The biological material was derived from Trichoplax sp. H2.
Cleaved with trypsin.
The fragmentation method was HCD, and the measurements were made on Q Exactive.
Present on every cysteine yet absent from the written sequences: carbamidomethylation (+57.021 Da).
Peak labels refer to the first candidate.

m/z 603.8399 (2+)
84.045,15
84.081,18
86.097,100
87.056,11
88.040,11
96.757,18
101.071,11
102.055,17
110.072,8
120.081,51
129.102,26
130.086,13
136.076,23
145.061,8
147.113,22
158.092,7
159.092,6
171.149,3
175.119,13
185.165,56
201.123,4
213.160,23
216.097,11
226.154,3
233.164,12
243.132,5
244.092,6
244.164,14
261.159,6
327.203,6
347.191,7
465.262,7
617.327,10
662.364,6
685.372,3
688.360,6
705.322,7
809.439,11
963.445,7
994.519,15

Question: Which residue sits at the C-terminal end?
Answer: Lysine, i.e. K.

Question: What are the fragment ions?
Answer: 147.113 y1 | 347.191 y3 | 662.364 y6 | 809.439 y7 | 994.519 y9 | 213.160 b2 | 327.203 b3 | 129.102 y1-H2O | 130.086 y1-NH3 | 185.165 a2 | 84.045 immonium E-H2O | 84.081 immonium K-NH3 | 86.097 immonium L/I | 87.056 immonium N | 102.055 immonium E | 120.081 immonium F

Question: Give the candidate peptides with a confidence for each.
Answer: LVNAFTTIAEK (prob. 99%)